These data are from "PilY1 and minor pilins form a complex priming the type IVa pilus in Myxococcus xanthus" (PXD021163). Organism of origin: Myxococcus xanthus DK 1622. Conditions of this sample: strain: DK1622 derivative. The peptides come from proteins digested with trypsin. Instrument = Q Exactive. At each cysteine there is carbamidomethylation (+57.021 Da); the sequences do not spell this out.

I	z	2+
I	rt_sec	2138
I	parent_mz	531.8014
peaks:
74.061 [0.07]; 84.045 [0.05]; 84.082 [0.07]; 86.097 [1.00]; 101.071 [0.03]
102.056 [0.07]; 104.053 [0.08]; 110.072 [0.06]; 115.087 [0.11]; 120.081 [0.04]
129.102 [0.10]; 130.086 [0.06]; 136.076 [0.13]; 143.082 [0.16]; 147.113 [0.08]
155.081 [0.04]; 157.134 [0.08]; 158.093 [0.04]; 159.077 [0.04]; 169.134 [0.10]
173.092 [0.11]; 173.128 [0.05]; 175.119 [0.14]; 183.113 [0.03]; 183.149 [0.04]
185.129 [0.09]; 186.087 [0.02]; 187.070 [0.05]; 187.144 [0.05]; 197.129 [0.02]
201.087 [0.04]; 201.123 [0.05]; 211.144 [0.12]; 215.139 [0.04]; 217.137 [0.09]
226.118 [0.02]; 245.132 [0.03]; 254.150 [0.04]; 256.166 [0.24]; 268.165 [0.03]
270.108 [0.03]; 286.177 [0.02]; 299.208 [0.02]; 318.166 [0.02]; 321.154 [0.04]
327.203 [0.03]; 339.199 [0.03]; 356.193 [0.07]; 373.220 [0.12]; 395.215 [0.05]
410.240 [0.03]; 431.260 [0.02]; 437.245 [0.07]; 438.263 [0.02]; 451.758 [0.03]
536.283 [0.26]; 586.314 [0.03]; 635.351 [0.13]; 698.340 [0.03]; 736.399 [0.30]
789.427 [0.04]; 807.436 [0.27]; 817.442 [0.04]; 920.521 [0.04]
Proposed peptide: AALATVYPTR 99%
Modified residues: none; Elemental formula: C48H79N13O14; Monoisotopic mass: 1061.5869 Da; Mass error: +1.2 ppm; Bond coverage: 7 of 9; Source protein: Phosphate acyltransferase (plsX, Q1D9B1); Residues: 132-141; Organism: Myxococcus xanthus; Residues whose order the peaks leave open: P8-T9
Identified fragments:
- immonium T, 74.061
- immonium L/I, 86.097
- a2, 115.087
- immonium Y, 136.076
- b2, 143.082
- AT-H2O internal, 155.081
- AL-CO internal, 157.134
- y1-NH3, 158.093
- AT internal, 173.092
- TV-CO internal, 173.128
- y1, 175.119
- TV-H2O internal, 183.113
- AL internal, 185.129
- TV internal, 201.123
- b3, 256.166
- LAT-H2O internal, 268.165
- LAT internal, 286.177
- a4, 299.208
- b4, 327.203
- y3-NH3, 356.193
- y3, 373.220
- y7-H2O²⁺, 395.215
- b5-H2O, 410.240
- y8-H2O²⁺, 451.758
- y4, 536.283
- y5, 635.351
- y6, 736.399
- y7-H2O, 789.427
- y7, 807.436
- y8, 920.521